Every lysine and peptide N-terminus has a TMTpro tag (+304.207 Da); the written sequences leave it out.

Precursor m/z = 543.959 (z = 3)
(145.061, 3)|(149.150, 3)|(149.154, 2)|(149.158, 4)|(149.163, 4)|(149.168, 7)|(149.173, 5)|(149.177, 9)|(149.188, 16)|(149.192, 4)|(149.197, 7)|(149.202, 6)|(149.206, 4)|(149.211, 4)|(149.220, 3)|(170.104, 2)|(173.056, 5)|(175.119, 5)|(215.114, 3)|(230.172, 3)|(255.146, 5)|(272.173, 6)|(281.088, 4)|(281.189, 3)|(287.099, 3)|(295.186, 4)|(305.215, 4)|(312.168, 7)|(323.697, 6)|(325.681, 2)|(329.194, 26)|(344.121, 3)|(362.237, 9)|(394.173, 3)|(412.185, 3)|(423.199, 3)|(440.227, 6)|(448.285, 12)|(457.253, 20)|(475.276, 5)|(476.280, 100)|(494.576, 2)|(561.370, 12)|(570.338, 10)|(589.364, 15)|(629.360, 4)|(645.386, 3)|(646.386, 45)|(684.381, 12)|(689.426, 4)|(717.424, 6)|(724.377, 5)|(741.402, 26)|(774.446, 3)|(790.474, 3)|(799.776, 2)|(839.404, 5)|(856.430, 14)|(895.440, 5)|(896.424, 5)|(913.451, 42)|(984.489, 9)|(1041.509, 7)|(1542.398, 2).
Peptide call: GGGLGQGVQDGAGPR (confidence 0.40); alternatively GGGLGQGVQGDAGPR (confidence 0.35); alternatively other (confidence 0.25)
Neutral mass: 1628.855 Da
Peak labels under the best match: 145.061 internal DG-CO; 173.056 internal DG; 175.119 y(1); 255.146 y(2)-NH3; 272.173 y(2); 305.215 whole tag; 312.168 y(3)-NH3; 329.194 y(3); 362.237 b(1); 440.227 y(5)-NH3; 448.285 a(3); 457.253 y(5); 476.280 b(3); 561.370 a(4); 589.364 b(4); 646.386 b(5); 774.446 b(6); 839.404 y(9)-NH3; 856.430 y(9); 984.489 y(10); 1041.509 y(11)

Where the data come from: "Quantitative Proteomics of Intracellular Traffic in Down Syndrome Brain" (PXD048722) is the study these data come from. The analysed material came from Mus musculus. The study asks whether chronic fluoxetine treatment in young adulthood changes the synaptic proteome of the cerebral cortex in the Ts65Dn Down syndrome mouse model compared with euploid littermates. Male trisomic and euploid mice received fluoxetine or water from 28 to 88 days of age (4 per group), and synaptic fractions were compared by multiplexed quantitative proteomics. The sample: strain: Ts65Dn x B6C3F1 offspring; material: cerebral cortex synaptic fraction; extract: Triton-insoluble synaptic fraction. Digestion protease: trypsin. Spectra from Orbitrap Fusion.